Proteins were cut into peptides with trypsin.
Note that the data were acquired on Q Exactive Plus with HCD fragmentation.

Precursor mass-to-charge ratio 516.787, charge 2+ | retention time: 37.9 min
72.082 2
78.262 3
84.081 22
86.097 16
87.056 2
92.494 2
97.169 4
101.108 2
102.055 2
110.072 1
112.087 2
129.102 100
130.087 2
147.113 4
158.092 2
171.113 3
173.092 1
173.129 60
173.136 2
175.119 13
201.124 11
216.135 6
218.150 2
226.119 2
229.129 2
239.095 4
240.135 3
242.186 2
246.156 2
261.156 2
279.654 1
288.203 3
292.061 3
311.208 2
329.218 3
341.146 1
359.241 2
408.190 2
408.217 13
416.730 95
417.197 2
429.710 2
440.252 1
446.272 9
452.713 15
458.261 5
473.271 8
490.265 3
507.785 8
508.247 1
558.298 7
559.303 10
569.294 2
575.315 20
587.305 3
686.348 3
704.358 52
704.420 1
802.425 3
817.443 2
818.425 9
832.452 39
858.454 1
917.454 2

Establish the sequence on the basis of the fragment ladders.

Precursor m/z 516.787, charge 2+, neutral mass 1031.559 Da.

y series, read from the C-terminus, beginning at water plus a proton (19.018):
y1 175.119: +156.101 = R
y2 246.156: +71.037 = A
y3 359.241: +113.085 = L/I
y4 446.272: +87.031 = S
y5 575.315: +129.043 = E
y6 704.358: +129.043 = E
y7 832.452: +128.094 = K
Last y ion to whole peptide (MH+): 200.11 = maybe L/I + S, or T + V; order not shown

b ladder from the N-terminus, baseline proton = 1.007:
b2 201.124: +200.117 = maybe L/I + S, or T + V; order not shown
b3 329.218: +128.094 = K
b4 458.261: +129.043 = E
b5 587.305: +129.044 = E
b(n) 858.454: +271.149 = residues not identified by this step
The whole peptide (MH+ - H2O) lies 156.10 above the last b ion, matching R

Putting the steps together: [200.117]KEESLAR. This is not a full sequence. Any L could be I.

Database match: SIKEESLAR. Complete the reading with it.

200.117 Da is SI, whose residues add up to 200.116.
The whole peptide comes to 1031.561 Da, against 1031.559 measured.

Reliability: confident, 99%
Peak identities: 84.08 is immonium K-NH3, 86.10 is immonium L/I, 101.11 is immonium K, 102.06 is immonium E, 112.09 is immonium R-NH3, 158.09 is y1-NH3, 173.13 is a2, 175.12 is y1, 201.12 is b2, 229.13 is y2-NH3, 242.19 is int. IK, 246.16 is y2, 311.21 is b3-H2O, 329.22 is b3, 359.24 is y3, 408.22 is y7-NH3++, 416.73 is y7++, 440.25 is b4-H2O, 446.27 is y4, 458.26 is b4, 473.27 is y8++, 507.79 is precursor-H2O++, 569.29 is b5-H2O, 575.32 is y5, 587.31 is b5, 686.35 is y6-H2O, 704.36 is y6, 832.45 is y7, 858.45 is b8